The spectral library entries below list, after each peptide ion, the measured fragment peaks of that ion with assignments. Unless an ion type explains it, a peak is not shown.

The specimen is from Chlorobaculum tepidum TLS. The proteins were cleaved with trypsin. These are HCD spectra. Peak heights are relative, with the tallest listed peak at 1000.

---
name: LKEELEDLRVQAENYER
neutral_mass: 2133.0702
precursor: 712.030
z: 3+
mass_to_charge: [215.139, 240.134, 242.185, 243.134, 258.144, 371.230, 581.267, 639.334, 674.338, 696.846, 761.368, 781.344, 817.911, 857.427, 873.423, 882.431, 909.405, 937.946, 946.952, 1008.474, 1010.995, 1147.545]
ab: [37, 38, 76, 37, 47, 63, 48, 610, 78, 60, 80, 49, 239, 39, 46, 344, 38, 180, 1000, 87, 66, 34]
assignment: ["EL-CO internal", "KE-H2O internal", "b2", "EL internal", "KE internal", "b3", "y4", "y10 2+", "y16 3+", "y11 2+", "y12 2+", "y6", "y13 2+", "b7", "y14-H2O 2+", "y14 2+", "y7", "y15-H2O 2+", "y15 2+", "y8", "y16 2+", "y9-NH3"]
Assignment confidence: 99%

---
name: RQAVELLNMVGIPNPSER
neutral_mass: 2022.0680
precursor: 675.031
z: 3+
mass_to_charge: [288.136, 325.187, 341.218, 471.218, 488.245, 528.284, 584.314, 697.399, 699.342, 810.480, 812.425, 869.447, 924.526, 968.518, 1055.566, 1211.654, 1212.659]
ab: [46, 152, 1000, 49, 86, 58, 82, 127, 583, 128, 46, 414, 258, 79, 157, 84, 109]
assignment: ["MVG internal", "IPN internal", "LLN internal", "y4-NH3", "y4", "b9 2+", "b5", "b6", "y6", "b7", "y7", "y8", "b8", "y9", "b9", "b11", "b11 iso1"]
Assignment confidence: 99%

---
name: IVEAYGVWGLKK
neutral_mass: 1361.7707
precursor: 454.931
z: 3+
mass_to_charge: [185.165, 213.160, 275.208, 292.130, 299.208, 300.155, 307.687, 388.292, 400.197, 421.172, 445.313, 475.777, 485.288, 631.393, 787.481, 950.546, 1021.586]
ab: [1000, 225, 262, 107, 85, 126, 94, 96, 95, 100, 329, 163, 97, 650, 582, 314, 196]
assignment: ["a2", "b2", "y2", "AYG internal", "GLK internal", "VEA internal", "y5-NH3 2+", "y3", "GVWG internal", "EAYG internal", "y4", "y8 2+", "WGLK internal", "y5", "y7", "y8", "y9"]
Assignment confidence: 99%

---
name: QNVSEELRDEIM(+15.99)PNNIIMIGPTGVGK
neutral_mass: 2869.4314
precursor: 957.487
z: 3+
mass_to_charge: [204.134, 212.103, 225.098, 226.082, 238.118, 243.109, 256.129, 313.151, 325.151, 326.146, 342.177, 360.225, 439.228, 552.313, 558.325, 597.340, 615.347, 728.429, 859.472, 972.556, 997.987, 1071.516, 1182.542, 1183.522, 1200.542, 1296.617, 1313.628, 1443.651, 1460.666]
ab: [225, 375, 267, 123, 230, 333, 163, 213, 121, 507, 202, 304, 206, 138, 539, 145, 1000, 413, 406, 898, 154, 221, 158, 322, 230, 222, 153, 300, 286]
assignment: ["y2", "PN internal", "b2-H2O", "b2-NH3", "GPT-H2O internal", "b2", "GPT internal", "GPTG internal", "b3-NH3", "PNN internal", "b3", "y4", "PNNI internal", "PNNII internal", "y6", "y7-H2O", "y7", "y8", "y9", "y10", "b17-NH3 2+", "b9", "b10-H2O", "b10-NH3", "b10", "b11-NH3", "b11", "b12-NH3", "b12"]
Assignment confidence: 99%

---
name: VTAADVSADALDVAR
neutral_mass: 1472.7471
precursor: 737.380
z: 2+
mass_to_charge: [183.113, 187.107, 201.123, 215.103, 244.129, 246.156, 254.150, 258.108, 272.160, 286.139, 343.198, 345.140, 345.224, 359.156, 373.172, 430.231, 440.214, 458.224, 460.252, 539.285, 573.337, 644.373, 759.400, 830.437, 899.455, 917.469, 998.527, 1016.537, 1113.553, 1131.564, 1184.592, 1202.601, 1273.638, 1374.685]
ab: [292, 60, 157, 31, 50, 31, 307, 150, 56, 40, 42, 24, 236, 132, 27, 44, 76, 149, 78, 25, 54, 333, 236, 325, 26, 1000, 24, 392, 28, 419, 25, 229, 266, 42]
assignment: ["b2-H2O", "VS internal", "b2", "DV internal", "TAA internal", "y2", "b3-H2O", "AAD internal", "b3", "ADV internal", "b4", "SADA internal", "y3", "TAAD internal", "ADVS internal", "a5", "b5-H2O", "b5", "y4", "b6-H2O", "y5", "y6", "y7", "y8", "y9-H2O", "y9", "y10-H2O", "y10", "y11-H2O", "y11", "y12-H2O", "y12", "y13", "y14"]
Assignment confidence: 99%

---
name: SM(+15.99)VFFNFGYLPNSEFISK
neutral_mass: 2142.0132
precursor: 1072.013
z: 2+
mass_to_charge: [201.123, 212.103, 235.075, 247.143, 299.135, 334.143, 409.187, 481.213, 494.299, 575.244, 688.326, 710.369, 921.467, 1034.557, 1254.632, 1401.704]
ab: [91, 148, 1000, 105, 170, 543, 128, 83, 123, 236, 172, 120, 761, 105, 177, 117]
assignment: ["IS internal", "PN internal", "b2", "VF internal", "PNS internal", "b3", "FFN internal", "b4", "y4", "PNSEF internal", "PNSEFI internal", "y6", "y8", "y9", "y11", "y12"]
Assignment confidence: 99%